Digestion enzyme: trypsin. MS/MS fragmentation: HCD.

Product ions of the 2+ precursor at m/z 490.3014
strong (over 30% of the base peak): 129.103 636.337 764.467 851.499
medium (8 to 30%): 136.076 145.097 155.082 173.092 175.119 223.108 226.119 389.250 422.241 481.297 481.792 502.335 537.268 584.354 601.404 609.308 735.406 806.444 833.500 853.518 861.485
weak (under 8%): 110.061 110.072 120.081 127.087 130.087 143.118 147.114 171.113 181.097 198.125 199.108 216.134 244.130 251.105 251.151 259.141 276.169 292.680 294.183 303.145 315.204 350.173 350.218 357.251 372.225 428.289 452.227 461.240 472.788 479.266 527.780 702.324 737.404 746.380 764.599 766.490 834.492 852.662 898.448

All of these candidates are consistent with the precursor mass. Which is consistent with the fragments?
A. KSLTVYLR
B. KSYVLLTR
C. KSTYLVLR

B

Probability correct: 0.99
Peak identities: 175.119 is y1 | 276.169 is y2 | 389.250 is y3 | 502.335 is y4 | 601.404 is y5 | 764.467 is y6 | 851.499 is y7 | 216.134 is b2 | 259.141 is y2-NH3 | 372.225 is y3-NH3 | 198.125 is b2-H2O | 199.108 is b2-NH3 | 461.240 is b4-NH3 | 481.297 is precursor-H2O 2+ | 481.792 is precursor-NH3 2+ | 223.108 is internal SY-CO | 251.105 is internal SY | 350.173 is internal SYV | 136.076 is Imm-Y